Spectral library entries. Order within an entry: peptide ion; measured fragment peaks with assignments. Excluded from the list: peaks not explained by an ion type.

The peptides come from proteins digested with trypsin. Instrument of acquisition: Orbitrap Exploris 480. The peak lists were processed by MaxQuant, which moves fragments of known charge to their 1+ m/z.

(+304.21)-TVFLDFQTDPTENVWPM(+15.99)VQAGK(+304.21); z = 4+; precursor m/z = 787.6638
- 120.080 / 74 immonium F
- 159.091 / 23 immonium W
- 181.096 / 8 internal PT-H2O
- 199.107 / 9 internal PT
- 213.087 / 3 internal DP
- 214.118 / 3 internal NV
- 229.117 / 6 internal LD
- 235.107 / 8 internal DF-CO
- 245.095 / 26 internal PM(+15.99)
- 263.102 / 3 internal DF
- 276.134 / 7 internal FQ
- 327.128 / 4 internal QTD-H2O
- 344.163 / 10 internal PM(+15.99)V
- 345.140 / 5 internal QTD
- 376.185 / 3 internal FLD
- 406.261 / 11 b1
- 442.193 / 9 internal QTDP
- 451.319 / 7 y1
- 472.221 / 7 internal PM(+15.99)VQ
- 487.317 / 3 b2-H2O
- 505.329 / 43 b2
- 508.340 / 48 y2
- 541.261 / 16 internal PTENV
- 579.377 / 61 y3
- 652.398 / 50 b3
- 707.436 / 23 y4
- 727.338 / 7 internal PTENVW
- 765.482 / 22 b4
- 806.506 / 10 y5
- 880.507 / 100 b5
- 986.594 / 14 y7-CH4SO
- 987.595 / 16 y7-CH4SO isotope
- 1027.575 / 15 b6
- 1050.591 / 60 y7
- 1371.711 / 16 b9
Match probability: 0.99

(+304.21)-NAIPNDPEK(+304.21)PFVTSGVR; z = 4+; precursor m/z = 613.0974
- 120.080 / 13 immonium F
- 158.092 / 3 y1-NH3
- 175.118 / 9 y1
- 184.107 / 5 internal PN-CO
- 199.107 / 4 internal PE-CO
- 212.102 / 11 internal PN
- 217.133 / 8 internal PF-CO
- 227.102 / 4 internal PE
- 230.076 / 1 internal ND
- 245.128 / 8 internal PF
- 305.213 / 21 intact tag
- 314.181 / 1 y3-NH3
- 327.129 / 22 internal PND
- 331.208 / 1 y3
- 344.196 / 2 internal PFV
- 345.175 / 1 internal VTSG
- 391.261 / 5 a1
- 401.213 / 1 y4-NH3
- 418.240 / 2 y4
- 419.256 / 53 b1
- 445.243 / 2 internal PFVT
- 462.299 / 25 a2
- 490.293 / 100 b2
- 502.257 / 1 y5-NH3
- 519.289 / 10 y5
- 562.349 / 5 internal EK(+304.21)
- 575.382 / 13 a3
- 603.377 / 33 b3
- 618.354 / 10 y6
- 641.391 / 1 internal PEK(+304.21)-H2O
- 659.402 / 10 internal PEK(+304.21)
- 765.424 / 8 y7
- 844.465 / 2 y8-H2O
- 845.448 / 3 y8-NH3
- 862.474 / 47 y8
- 929.497 / 2 b6
- 985.523 / 2 internal PNDPEK(+304.21)
- 1002.590 / 1 internal PEK(+304.21)PFV
- 1294.776 / 7 y9
- 1423.817 / 3 y10
- 1502.852 / 1 y11-H2O
- 1520.870 / 30 y11
- 1635.894 / 3 y12
- 1749.936 / 2 y13
- 1846.990 / 4 y14
Match probability: 0.99

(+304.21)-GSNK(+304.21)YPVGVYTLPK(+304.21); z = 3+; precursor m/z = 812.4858
- 136.075 / 2 immonium Y
- 254.149 / 2 internal PVG
- 305.214 / 9 intact tag
- 353.218 / 5 internal PVGV
- 362.235 / 2 b1
- 449.267 / 2 b2
- 451.318 / 8 y1
- 516.281 / 2 internal PVGVY
- 548.372 / 100 y2
- 563.310 / 3 b3
- 661.456 / 13 y3
- 712.403 / 2 y10-NH3++
- 762.502 / 8 y4
- 925.567 / 11 y5
- 967.616 / 5 a4
- 995.611 / 17 b4
- 1081.653 / 6 y7
- 1130.678 / 24 a5
- 1158.673 / 60 b5
- 1255.727 / 5 b6
- 1277.776 / 10 y9
- 1326.799 / 10 a7
- 1354.794 / 22 b7
- 1411.816 / 23 b8
- 1440.841 / 2 y10
- 1482.889 / 10 a9
- 1510.882 / 26 b9
- 1645.951 / 3 a10
- 1673.951 / 16 b10
- 1774.994 / 12 b11
Match probability: 0.99